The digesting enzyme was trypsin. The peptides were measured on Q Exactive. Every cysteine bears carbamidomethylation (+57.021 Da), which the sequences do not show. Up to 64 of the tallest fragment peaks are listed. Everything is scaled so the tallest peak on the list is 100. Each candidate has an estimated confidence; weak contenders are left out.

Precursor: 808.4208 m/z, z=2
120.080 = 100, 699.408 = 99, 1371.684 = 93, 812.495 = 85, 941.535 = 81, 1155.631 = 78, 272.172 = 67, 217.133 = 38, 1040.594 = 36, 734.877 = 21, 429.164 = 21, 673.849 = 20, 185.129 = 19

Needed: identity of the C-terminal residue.
Arginine (R)

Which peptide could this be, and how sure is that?
FPSEDVELGGVTIPR
Probability: 99%

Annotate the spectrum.
120.080 is imm. F | 699.408 is y7 | 1371.684 is y13 | 812.495 is y8 | 941.535 is y9 | 1155.631 is y11 | 272.172 is y2 | 217.133 is a2 | 1040.594 is y10 | 734.877 is y14++

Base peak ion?
m/z 120.080: imm. F, the immonium ion of phenylalanine.

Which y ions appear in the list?
y2, y7, y8, y9, y10, y11, y13 and y14.